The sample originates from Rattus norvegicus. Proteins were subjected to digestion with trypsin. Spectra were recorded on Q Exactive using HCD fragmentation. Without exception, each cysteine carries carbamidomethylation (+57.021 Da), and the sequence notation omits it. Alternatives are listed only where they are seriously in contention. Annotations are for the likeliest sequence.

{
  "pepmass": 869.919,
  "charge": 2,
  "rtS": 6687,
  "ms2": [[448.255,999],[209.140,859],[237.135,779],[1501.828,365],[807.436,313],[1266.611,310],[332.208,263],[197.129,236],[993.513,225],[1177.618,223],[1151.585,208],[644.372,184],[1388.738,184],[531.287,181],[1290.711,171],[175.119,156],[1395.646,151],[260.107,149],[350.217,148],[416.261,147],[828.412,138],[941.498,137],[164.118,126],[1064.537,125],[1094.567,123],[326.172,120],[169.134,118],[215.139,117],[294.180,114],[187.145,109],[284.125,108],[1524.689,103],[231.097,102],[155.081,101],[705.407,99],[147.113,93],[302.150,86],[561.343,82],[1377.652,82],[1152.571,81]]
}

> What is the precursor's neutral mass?
Take the m/z, subtract 1.00728, multiply what remains by 2, and you get 1737.823 Da.

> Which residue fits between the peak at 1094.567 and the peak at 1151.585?
The spacing of 57.018 matches glycine (G), whose residue mass is 57.021.

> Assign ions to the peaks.
y1 at 175.119, y3 at 416.261, y4 at 531.287, y5 at 644.372, y6 at 807.436, y7 at 993.513, y8 at 1094.567, y9 at 1151.585, y10 at 1266.611, y11 at 1395.646, y12 at 1524.689, b2 at 215.139, y11-H2O at 1377.652, b2-H2O at 197.129, b3-H2O at 326.172, a2 at 187.145

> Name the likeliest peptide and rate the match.
1. LTEEN[+0.9840]GTWYLDQIR (prob. 98%)

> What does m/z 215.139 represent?
At m/z 215.139: b2, corresponding to the first 2 residues (LT), charge 1+.

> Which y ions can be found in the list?
y1, y3, y4, y5, y6, y7, y8, y9, y10, y11 and y12.

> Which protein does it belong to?
Arylamine N-acetyltransferase 2 (Nat2, P50298), residues 152 to 165; number of other genes with the same peptide: 1.